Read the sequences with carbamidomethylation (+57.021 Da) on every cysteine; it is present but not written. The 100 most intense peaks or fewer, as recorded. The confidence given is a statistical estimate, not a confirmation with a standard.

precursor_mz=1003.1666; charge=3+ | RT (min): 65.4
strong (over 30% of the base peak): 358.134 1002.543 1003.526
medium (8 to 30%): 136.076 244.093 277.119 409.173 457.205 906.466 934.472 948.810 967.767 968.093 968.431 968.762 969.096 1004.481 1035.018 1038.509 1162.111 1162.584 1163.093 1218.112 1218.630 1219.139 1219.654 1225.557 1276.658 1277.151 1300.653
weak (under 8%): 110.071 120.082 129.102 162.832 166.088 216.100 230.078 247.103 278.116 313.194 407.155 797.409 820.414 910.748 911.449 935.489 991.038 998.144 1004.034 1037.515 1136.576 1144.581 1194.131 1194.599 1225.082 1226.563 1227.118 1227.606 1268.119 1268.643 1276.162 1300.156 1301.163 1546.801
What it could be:
1. DNQVVQLHPSTVLDHKPEWVLYNEF (high)
Theoretical neutral mass: 3006.4876 Da | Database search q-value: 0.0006 | Source protein: ATP-dependent RNA helicase DHX15 (DHX15, O43143) | Residues: 715-739 | Termini: one end was not made by the enzyme | Residues whose order the peaks leave open: D1-N2, V5-Q6, P9-D14, H15-K16, P17-V20, N23-E24
Ions assigned: 166.088 -> y1, 409.173 -> y3, 1037.515 -> y17(2+), 1162.584 -> y19(2+), 1276.162 -> y21(2+), 230.078 -> b2, 358.134 -> b3, 457.205 -> b4, 797.409 -> b7, 934.472 -> b8, 1546.801 -> b14, 906.466 -> b16(2+), 1162.111 -> b20(2+), 1218.630 -> b21(2+), 1300.156 -> b22(2+), 277.119 -> y2-H2O, 1218.112 -> y20-NH3(2+), 1300.653 -> b12-H2O, 244.093 -> int. NE, 407.155 -> int. YNE, 110.071 -> immonium H, 120.082 -> immonium F, 136.076 -> immonium Y, 1163.093 -> y19(2+) 13C, 1219.139 -> b21(2+) 13C, 1276.658 -> y21(2+) 13C, 1277.151 -> y21(2+) 13C2

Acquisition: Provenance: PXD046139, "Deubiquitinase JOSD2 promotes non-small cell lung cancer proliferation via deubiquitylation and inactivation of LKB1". Sample species: Homo sapiens. Experimental condition: material: cell lysate affinity pull-down. Proteolysis was carried out with trypsin. Fragment spectra were generated by HCD and measured on Q Exactive Plus.